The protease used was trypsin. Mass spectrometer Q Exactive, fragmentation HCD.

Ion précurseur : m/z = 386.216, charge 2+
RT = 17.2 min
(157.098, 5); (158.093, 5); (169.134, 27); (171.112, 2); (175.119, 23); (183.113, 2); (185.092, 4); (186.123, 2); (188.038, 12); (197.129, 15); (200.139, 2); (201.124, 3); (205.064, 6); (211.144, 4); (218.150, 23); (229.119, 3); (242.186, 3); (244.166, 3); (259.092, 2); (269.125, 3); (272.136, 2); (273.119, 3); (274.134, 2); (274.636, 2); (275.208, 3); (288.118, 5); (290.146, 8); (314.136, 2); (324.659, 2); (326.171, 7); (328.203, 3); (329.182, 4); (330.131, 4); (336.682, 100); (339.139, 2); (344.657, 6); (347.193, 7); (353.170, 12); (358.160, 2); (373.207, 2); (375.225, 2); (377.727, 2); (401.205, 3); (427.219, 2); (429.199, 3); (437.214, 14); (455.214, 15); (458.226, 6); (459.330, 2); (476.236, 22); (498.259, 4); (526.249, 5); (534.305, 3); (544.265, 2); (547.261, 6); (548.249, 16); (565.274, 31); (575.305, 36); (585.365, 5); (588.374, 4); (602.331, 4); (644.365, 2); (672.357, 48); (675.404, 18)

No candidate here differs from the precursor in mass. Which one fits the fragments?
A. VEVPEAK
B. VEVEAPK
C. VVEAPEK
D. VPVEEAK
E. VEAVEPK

D
Looking at matched b and y ions, we get 5 for A, 4 for B, 3 for C, 7 for D and 5 for E.

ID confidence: very strong, 99%
Peak identities: a2 169.13, b2 197.13, y2-18 200.14, y2-17 201.12, y2 218.15, int(VE) 229.12, int(EE) 259.09, int(PVE) 326.17, y3-18 329.18, int(EEA) 330.13, y6^2+ 336.68, y3 347.19, int(VEE) 358.16, int(VEEA) 429.20, int(PVEE) 455.21, y4-18 458.23, y4 476.24, int(PVEEA) 526.25, y5 575.31, y6 672.36